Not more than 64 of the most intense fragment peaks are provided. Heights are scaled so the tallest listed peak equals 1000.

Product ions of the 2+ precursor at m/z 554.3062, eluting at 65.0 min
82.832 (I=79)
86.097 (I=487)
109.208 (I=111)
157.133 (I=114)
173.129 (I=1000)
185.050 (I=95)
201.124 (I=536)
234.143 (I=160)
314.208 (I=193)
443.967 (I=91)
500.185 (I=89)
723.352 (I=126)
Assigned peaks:
234.143: y2
201.124: b2
314.208: b3
173.129: a2
86.097: immonium L/I
Best candidate: SLLAFENVSK
Assignment confidence: fairly high
Next best: nothing close
Formula: C50H82N12O16 | Precursor mass error: +0.6 ppm | Bonds covered: 3 of 9 | Observed mass: 1106.598 Da | Stretches of unproven order: S1-L2, A4-V8, S9-K10

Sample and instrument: Organisms in this study: Streptococcus pneumoniae TIGR4 and Streptococcus pneumoniae D39. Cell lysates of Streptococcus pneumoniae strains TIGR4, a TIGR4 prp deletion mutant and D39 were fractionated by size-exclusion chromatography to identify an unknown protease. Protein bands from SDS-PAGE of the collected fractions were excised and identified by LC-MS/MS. Sample conditions: strain: D39; genotype: wild type; material: cell lysate; extract: size-exclusion fractions 4-5, >10 kDa, SDS-PAGE band. Digestion: trypsin. Mass spectrometer used: Q Exactive HF.